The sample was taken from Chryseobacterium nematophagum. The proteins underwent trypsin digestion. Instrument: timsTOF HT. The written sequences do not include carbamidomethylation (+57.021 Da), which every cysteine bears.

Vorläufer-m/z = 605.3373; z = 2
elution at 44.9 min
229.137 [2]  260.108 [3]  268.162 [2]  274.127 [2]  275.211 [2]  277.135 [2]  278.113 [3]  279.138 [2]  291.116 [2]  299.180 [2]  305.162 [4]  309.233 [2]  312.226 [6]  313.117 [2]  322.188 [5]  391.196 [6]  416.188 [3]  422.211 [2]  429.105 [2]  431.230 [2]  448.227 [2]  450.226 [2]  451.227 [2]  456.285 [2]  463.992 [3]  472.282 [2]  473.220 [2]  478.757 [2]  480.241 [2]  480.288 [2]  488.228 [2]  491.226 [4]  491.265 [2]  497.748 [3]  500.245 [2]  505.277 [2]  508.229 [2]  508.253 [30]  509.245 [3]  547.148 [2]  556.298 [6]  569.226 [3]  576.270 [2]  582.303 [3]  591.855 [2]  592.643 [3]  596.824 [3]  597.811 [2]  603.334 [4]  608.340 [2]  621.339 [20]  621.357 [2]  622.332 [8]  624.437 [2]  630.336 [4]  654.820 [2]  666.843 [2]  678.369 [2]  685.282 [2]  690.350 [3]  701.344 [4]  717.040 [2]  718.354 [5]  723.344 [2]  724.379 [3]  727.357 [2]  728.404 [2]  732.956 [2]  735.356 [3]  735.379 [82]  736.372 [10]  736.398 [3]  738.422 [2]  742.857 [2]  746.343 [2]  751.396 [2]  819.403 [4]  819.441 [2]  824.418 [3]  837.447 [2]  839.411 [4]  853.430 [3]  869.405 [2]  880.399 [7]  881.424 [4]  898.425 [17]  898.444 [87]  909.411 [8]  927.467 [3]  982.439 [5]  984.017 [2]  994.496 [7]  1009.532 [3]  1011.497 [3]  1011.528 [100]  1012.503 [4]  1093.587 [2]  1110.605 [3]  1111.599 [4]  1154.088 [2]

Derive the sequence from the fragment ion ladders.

The precursor, m/z 605.3373 with charge state 2+, has neutral mass 1208.660 Da.

Here is the y series, read from the C-terminus and starting from water plus a proton (19.018):
y2 322.188: +303.170 = a gap that fits F + R (order open)
y3 451.227: +129.039 = E
y4 508.253: +57.026 = G
y5 621.339: +113.086 = L/I
y6 735.379: +114.040 = N
y7 898.444: +163.065 = Y
y8 1011.528: +113.084 = L/I
y9 1110.605: +99.077 = V
Gap from the last y ion to MH+: 99.06 = V

Result: VVLYNLGE{303.170}, incomplete where a mass is shown. Each L may be isoleucine.

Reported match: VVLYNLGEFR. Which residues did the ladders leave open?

303.170 = FR (calculated 303.170)
The peptide's calculated mass is 1208.655 Da.

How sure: 0.99
Annotation:
322.188  y2
451.227  y3
508.253  y4
621.339  y5
735.379  y6
898.444  y7
1011.528  y8
1110.605  y9
312.226  b3
305.162  y2-NH3
491.226  y4-NH3
718.354  y6-NH3
881.424  y7-NH3
994.496  y8-NH3
596.824  parent-NH3²⁺
278.113  int YN
391.196  int LYN